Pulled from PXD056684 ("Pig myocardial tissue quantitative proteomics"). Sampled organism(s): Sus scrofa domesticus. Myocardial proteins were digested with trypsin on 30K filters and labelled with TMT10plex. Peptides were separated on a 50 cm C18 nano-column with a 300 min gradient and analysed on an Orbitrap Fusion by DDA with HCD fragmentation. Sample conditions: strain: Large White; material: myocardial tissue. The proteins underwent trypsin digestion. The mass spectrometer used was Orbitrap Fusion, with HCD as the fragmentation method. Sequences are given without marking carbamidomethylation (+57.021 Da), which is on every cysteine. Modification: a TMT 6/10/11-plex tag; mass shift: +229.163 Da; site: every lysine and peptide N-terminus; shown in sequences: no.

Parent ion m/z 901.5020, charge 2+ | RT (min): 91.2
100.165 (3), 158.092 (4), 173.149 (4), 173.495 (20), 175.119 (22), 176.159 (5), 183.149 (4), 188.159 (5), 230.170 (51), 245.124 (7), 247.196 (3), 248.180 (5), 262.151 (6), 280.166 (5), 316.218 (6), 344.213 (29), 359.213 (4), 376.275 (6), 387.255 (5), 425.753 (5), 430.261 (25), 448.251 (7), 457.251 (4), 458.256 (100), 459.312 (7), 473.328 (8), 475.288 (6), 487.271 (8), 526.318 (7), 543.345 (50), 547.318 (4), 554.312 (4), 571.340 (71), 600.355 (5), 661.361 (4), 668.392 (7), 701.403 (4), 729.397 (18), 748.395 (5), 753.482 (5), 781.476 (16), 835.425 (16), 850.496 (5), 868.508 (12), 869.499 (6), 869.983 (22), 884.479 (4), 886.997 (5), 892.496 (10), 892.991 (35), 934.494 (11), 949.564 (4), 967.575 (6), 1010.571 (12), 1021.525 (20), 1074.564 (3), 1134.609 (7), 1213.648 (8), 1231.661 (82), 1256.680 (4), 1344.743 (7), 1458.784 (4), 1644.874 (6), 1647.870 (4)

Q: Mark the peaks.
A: y(1)+ +R at 175.119 | y(2)+ +S at 262.151 | y(4)+ +SV at 448.251 | y(5)+ +V at 547.318 | y(6)+ +N at 661.361 | y(7)+ +S at 748.395 | y(8)+ +S at 835.425 | y(9)+ +V at 934.494 | y(10)+ +S at 1021.525 | y(11)+ +I at 1134.609 | y(12)+ +P at 1231.661 | y(13)+ +L at 1344.743 | y(14)+ +N at 1458.784 | b(1)+ +N at 344.213 | b(2)+ +N at 458.256 | b(3)+ +L at 571.340 | b(4)+ +P at 668.392 | b(5)+ +I at 781.476 | b(6)+ +S at 868.508 | b(7)+ +V at 967.575 | y(1)-NH3+ at 158.092 | y(2)-NH3+ at 245.124 | y(12)-H2O+ at 1213.648 | b(3)-NH3+ at 554.312 | b(6)-H2O+ at 850.496 | b(7)-H2O+ at 949.564 | a(1)+ at 316.218 | a(2)+ at 430.261 | a(3)+ at 543.345 | a(5)+ at 753.482 | precursor-H2O++ at 892.496 | precursor-NH3++ at 892.991 | cleaved tag at 230.170

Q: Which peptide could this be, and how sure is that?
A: NNLPISVSSNVSVSR - very strong, 99%

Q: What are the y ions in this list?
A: y1, y2, y4, y5, y6, y7, y8, y9, y10, y11, y12, y13 and y14.

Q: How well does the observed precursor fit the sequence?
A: -0.1 ppm, based on a calculated m/z of 901.5021.

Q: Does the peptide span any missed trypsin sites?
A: Missed cleavages: none.

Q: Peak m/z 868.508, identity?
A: For m/z 868.508, the assignment is b(6)+: the first 6 residues (NNLPIS), charge 1+.